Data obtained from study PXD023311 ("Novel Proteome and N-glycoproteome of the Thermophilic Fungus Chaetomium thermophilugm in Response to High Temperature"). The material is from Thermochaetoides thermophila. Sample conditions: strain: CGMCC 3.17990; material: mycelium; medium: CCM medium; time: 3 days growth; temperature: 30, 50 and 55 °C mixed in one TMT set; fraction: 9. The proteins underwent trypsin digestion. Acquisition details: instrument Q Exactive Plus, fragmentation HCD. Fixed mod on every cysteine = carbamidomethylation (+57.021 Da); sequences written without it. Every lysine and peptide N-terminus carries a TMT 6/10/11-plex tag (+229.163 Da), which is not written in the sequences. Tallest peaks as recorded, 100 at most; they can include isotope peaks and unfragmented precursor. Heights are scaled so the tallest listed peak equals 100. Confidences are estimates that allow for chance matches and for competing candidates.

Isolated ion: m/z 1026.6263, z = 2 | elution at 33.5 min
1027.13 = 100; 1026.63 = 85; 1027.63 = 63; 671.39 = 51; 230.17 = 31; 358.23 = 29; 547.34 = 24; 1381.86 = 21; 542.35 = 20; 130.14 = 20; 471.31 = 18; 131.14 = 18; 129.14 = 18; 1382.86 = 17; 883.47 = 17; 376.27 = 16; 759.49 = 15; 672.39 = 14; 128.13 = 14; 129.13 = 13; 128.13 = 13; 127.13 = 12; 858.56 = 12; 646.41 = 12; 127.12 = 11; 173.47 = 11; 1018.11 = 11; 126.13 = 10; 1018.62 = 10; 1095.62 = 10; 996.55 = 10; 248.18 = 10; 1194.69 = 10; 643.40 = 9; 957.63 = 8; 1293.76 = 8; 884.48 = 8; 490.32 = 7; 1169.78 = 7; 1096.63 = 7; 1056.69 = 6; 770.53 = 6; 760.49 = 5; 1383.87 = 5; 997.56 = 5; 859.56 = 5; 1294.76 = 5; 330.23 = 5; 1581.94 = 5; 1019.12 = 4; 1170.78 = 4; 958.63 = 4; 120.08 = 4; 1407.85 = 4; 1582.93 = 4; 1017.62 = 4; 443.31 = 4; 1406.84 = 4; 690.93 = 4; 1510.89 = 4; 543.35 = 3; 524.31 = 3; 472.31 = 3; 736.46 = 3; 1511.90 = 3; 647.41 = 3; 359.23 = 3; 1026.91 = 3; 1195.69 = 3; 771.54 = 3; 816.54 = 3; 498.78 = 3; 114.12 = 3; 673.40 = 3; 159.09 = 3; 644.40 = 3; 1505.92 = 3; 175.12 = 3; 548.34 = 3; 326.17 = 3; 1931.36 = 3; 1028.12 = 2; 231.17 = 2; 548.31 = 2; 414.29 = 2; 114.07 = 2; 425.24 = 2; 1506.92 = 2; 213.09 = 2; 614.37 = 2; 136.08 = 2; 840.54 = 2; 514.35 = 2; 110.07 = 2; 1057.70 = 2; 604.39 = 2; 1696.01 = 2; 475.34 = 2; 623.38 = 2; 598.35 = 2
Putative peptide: QIAEPDIVVVLVGNK (99%)
Modified residues: only the fixed ones
Calculated monoisotopic mass: 2051.2396 Da
Mass error: -0.8 ppm
Matched intensity: 91%
Bonds covered: 13 of 14
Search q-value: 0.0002
Taxon: Chaetomium thermophilum
Residues the ladder does not order: P5-D6
Assignments: y(1) at 376.27, y(2) at 490.32, y(3) at 547.34, y(4) at 646.41, y(5) at 759.49, y(6) at 858.56, y(7) at 957.63, y(8) at 1056.69, y(9) at 1169.78, y(11) at 1381.86, y(12) at 1510.89, y(13) at 1581.94, b(1) at 358.23, b(2) at 471.31, b(3) at 542.35, b(4) at 671.39, b(6) at 883.47, b(7) at 996.55, b(8) at 1095.62, b(9) at 1194.69, b(10) at 1293.76, b(11) at 1406.84, b(12) at 1505.92, a(1) at 330.23, a(2) at 443.31, a(3) at 514.35, a(4) at 643.40, p-H2O²⁺ at 1017.62, p-NH3²⁺ at 1018.11, p²⁺ at 1026.63, int PD at 213.09, int PDI at 326.17, int PDIV at 425.24, int PDIVV at 524.31, int PDIVVV at 623.38, tag ion at 230.17, reporter ion at 126.13, reporter ion at 127.12, reporter ion at 127.13, reporter ion at 128.13, reporter ion at 128.13, reporter ion at 129.13, reporter ion at 129.14, reporter ion at 130.14, reporter ion at 131.14, tag ion iso1 at 231.17, b(1) iso1 at 359.23, b(2) iso1 at 472.31, b(3) iso1 at 543.35, y(3) iso1 at 548.34, a(4) iso1 at 644.40, y(4) iso1 at 647.41, b(4) iso1 at 672.39, b(4) iso2 at 673.40, y(5) iso1 at 760.49, y(6) iso1 at 859.56, b(6) iso1 at 884.48, y(7) iso1 at 958.63, b(7) iso1 at 997.56, p-NH3²⁺ iso1 at 1018.62, p-NH3²⁺ iso2 at 1019.12, p²⁺ iso1 at 1027.13, p²⁺ iso2 at 1027.63, p²⁺ iso3 at 1028.12, y(8) iso1 at 1057.70, b(8) iso1 at 1096.63, y(9) iso1 at 1170.78, b(9) iso1 at 1195.69, b(10) iso1 at 1294.76, y(11) iso1 at 1382.86, y(11) iso2 at 1383.87, b(11) iso1 at 1407.85, b(12) iso1 at 1506.92, y(12) iso1 at 1511.90